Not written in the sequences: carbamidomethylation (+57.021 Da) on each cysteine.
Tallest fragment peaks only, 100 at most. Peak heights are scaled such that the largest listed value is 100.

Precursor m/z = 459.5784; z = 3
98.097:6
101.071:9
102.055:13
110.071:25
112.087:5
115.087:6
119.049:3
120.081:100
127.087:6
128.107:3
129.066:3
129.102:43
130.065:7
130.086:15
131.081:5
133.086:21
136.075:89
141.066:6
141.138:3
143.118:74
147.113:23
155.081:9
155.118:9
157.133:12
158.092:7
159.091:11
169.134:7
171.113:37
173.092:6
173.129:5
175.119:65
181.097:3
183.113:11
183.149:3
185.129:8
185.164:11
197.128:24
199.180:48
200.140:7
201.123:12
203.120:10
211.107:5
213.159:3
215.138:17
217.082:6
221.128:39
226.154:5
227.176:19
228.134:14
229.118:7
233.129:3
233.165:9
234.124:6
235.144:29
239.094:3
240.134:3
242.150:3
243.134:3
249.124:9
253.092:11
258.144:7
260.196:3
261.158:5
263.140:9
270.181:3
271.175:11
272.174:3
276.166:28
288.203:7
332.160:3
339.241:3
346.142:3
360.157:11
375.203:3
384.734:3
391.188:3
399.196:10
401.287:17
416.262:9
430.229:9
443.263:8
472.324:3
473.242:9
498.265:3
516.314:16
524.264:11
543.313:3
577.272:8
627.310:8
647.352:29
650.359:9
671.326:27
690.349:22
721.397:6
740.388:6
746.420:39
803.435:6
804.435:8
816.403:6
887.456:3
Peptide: YVLNFLEVHDK (0.99)
PTMs: none
Chemical formula: C65H97N15O18
Backbone bonds with an ion: 7 of 10
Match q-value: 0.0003
Source protein: Schlafen family member 5 (SLFN5, Q08AF3)
Location: 276-286
Order not fixed by the main ion series: Y1-V2, L3-N4, H9-D10
Fragment matches:
- 147.113: y1
- 399.196: y3
- 498.265: y4
- 627.310: y5
- 740.388: y6
- 887.456: y7
- 263.140: b2
- 129.102: y1-H2O
- 130.086: y1-NH3
- 473.242: b4-NH3
- 235.144: a2
- 375.203: internal-LNF
- 102.055: imm(E)
- 110.071: imm(H)
- 120.081: imm(F)
- 136.075: imm(Y)

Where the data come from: Taxon: Homo sapiens. The proteins underwent trypsin digestion. Measured on Q Exactive (HCD).